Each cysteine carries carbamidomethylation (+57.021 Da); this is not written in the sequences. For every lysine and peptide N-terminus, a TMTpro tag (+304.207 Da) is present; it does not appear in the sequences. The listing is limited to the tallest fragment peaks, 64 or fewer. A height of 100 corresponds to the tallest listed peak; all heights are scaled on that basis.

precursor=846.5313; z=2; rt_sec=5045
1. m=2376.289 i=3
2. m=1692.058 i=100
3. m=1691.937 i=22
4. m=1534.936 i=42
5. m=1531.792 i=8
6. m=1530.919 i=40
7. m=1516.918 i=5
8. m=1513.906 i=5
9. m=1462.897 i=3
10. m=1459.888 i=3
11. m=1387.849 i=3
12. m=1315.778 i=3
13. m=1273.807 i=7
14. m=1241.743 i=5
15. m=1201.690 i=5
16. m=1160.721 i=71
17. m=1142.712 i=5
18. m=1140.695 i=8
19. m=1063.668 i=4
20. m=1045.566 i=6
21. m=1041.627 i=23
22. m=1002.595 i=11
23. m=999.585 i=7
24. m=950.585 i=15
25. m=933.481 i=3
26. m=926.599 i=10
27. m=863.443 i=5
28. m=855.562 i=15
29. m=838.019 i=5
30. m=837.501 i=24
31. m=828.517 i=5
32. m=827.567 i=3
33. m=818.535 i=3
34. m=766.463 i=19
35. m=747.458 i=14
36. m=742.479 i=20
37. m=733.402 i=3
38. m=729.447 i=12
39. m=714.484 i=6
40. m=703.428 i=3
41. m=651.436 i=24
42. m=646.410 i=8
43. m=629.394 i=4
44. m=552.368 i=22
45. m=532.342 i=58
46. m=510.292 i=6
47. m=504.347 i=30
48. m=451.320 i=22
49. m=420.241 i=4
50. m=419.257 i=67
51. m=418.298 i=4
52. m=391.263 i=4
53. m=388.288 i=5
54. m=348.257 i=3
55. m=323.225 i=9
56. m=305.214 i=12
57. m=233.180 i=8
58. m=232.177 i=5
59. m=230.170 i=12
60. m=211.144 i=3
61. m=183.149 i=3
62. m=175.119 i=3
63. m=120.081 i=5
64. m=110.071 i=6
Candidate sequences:
1. VQPLLISADK [0.98]
Modified residues: only the fixed ones
Molecular formula: C65[13C]14H136N14[15N]4O21
Theoretical neutral mass: 1691.0479 Da
Error: +0.1 ppm
Intensity explained: 53%
Backbone bonds with an ion: 5 of 9
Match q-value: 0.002
Species: Rattus norvegicus
Neutral mass: 1691.048 Da
Residues whose order the peaks leave open: V1-Q2, I6-D9
Labelled peaks:
| m/z | ion |
|---|---|
| 451.32 | y1 |
| 837.50 | y5 |
| 419.26 | y5^2+ |
| 950.59 | y6 |
| 1063.67 | y7 |
| 1160.72 | y8 |
| 532.34 | b2 |
| 629.39 | b3 |
| 742.48 | b4 |
| 855.56 | b5 |
| 1241.74 | b9 |
| 1142.71 | y8-H2O |
| 504.35 | a2 |
| 714.48 | a4 |
| 827.57 | a5 |
| 838.02 | parent-NH3^2+ |
| 1692.06 | parent |
| 305.21 | cleaved tag |

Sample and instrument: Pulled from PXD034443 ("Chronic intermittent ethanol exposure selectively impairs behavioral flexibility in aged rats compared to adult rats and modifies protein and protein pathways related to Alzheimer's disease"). This one is from Rattus norvegicus. Conditions of this sample: material: hippocampus; time: aged (70 weeks old at start); tmt mix: ethanol gavage and water gavage rats; fraction: 14. The sample was digested using trypsin. Run on Q Exactive HF.